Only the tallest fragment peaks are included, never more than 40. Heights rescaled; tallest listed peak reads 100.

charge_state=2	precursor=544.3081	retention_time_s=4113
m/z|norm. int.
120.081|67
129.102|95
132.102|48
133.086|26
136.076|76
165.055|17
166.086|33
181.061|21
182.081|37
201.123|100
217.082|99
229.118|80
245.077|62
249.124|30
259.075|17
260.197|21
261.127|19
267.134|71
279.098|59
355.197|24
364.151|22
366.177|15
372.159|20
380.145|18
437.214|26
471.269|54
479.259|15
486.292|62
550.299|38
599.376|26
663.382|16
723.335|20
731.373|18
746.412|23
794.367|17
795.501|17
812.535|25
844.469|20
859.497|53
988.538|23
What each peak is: 132.102: y1; 201.123: a2; 229.118: b2; 260.197: y2; 355.197: PEK internal; 486.292: y4; 599.376: y5; 746.412: y6; 795.501: y7-64; 859.497: y7; 988.538: y8
Putative peptide: VELM(+15.99)LPEKL, 99%
Formula: C49H86N10O15S
Explained intensity: 31%
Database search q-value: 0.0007
From protein: Mitochondrial pyruvate carrier 2 (MPC2, O95563)
Position in protein: 20-28
Taxon: Homo sapiens
Observed mass: 1086.602 Da

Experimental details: This sample is of Homo sapiens origin. Recorded for this sample: strain: LP-1; material: cell line MHC class I immunopeptides; extract: 35% acetonitrile C18 elution. No protease step here; the peptides were measured undigested. Acquisition details: instrument Q Exactive, fragmentation HCD.